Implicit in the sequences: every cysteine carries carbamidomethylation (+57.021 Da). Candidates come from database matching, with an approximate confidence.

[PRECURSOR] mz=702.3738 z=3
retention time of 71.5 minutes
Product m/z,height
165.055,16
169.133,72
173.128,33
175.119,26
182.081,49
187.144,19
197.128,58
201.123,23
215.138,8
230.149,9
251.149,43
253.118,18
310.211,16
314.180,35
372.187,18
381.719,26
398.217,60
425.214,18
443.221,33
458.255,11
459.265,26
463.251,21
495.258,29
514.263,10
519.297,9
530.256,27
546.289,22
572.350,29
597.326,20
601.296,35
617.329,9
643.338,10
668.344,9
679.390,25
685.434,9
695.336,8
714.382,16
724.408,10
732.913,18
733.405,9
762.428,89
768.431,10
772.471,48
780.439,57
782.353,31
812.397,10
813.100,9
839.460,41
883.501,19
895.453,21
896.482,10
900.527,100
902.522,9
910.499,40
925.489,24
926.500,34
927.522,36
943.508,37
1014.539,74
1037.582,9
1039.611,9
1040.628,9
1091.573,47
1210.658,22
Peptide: IHFPLATYAPVISAEK[+114.0429]AY [almost certain]
PTMs: a diglycine remnant of ubiquitin on K16; Chemical formula: C100H149N23O27; Error: +0.1 ppm; Cleavages seen: 11 of 17; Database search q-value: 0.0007; Neutral mass: 2104.100 Da
Matched peaks: y1 182.08 | y2 253.12 | y3 495.26 | y5 695.34 | y7 895.45 | y9 1091.57 | y9²⁺ 546.29 | b2 251.15 | b3 398.22 | b6 679.39 | b7 780.44 | b8 943.51 | b9 1014.54 | b11 1210.66 | b7-H2O 762.43 | b7-H2O²⁺ 381.72 | b8-H2O 925.49 | b8-H2O²⁺ 463.25 | internal PV-CO 169.13 | internal IS-CO 173.13 | internal PV 197.13 | internal IS 201.12 | internal PVI 310.21 | internal K[+114.0429]A 314.18 | internal EK[+114.0429] 372.19 | internal AEK[+114.0429]-H2O 425.21 | internal AEK[+114.0429] 443.22 | internal AEK[+114.0429]A 514.26 | internal SAEK[+114.0429] 530.26 | internal PVISAE 597.33 | internal PLATYA 617.33

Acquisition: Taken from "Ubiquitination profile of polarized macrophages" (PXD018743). The origin of the sample is Mus musculus. Experimental condition: material: macrophages; treatment: interleukin-4; extract: K-ε-GG ubiquitin remnant peptide enrichment. Digestion: trypsin. Acquired on Q Exactive with HCD.